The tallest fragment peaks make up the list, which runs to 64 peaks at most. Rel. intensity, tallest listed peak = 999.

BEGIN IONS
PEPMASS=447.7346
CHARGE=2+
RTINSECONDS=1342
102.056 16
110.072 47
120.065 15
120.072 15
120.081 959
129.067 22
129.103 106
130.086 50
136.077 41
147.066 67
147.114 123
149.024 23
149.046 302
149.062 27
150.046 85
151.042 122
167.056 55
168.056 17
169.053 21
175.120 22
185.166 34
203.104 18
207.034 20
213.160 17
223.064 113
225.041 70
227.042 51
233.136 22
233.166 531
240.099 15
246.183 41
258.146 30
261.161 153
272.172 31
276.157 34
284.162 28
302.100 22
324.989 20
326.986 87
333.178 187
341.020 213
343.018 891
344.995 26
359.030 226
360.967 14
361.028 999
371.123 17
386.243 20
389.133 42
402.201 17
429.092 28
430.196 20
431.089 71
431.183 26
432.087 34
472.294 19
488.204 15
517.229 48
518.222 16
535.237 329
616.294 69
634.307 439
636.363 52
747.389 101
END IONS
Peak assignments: 102.06 (immonium E), 120.08 (immonium F), 129.10 (y1-H2O), 130.09 (y1-NH3), 147.11 (y1), 185.17 (internal LV-CO), 213.16 (internal LV), 233.17 (a2), 258.15 (y2-H2O), 261.16 (b2), 276.16 (y2), 302.10 (internal N(deam)GE), 333.18 (y3), 389.13 (internal SN(deam)GE), 430.20 (y4-H2O), 431.18 (y4-NH3), 517.23 (y5-H2O), 535.24 (y5), 616.29 (y6-H2O), 634.31 (y6), 747.39 (y7)
Possible peptides:
1. FLVSN(deam)GEK, 98%
Modifications: deamidation on N5 | Matched intensity: 45% | Cleavages seen: 6 of 7 | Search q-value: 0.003 | Source protein: 2-methoxy-6-polyprenyl-1,4-benzoquinol methylase, mitochondrial (COQ5, P49017) | Location: 175-182 | Measured neutral mass: 893.455 Da | Order not shown by the fragments: S4-N5

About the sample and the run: Sample: Saccharomyces cerevisiae. Conditions of this sample: material: mitochondria; genotype: wild type; method: Orbitrap Exploris 480, DDA positive mode. Proteolysis was carried out with trypsin. Method used for fragmentation: HCD.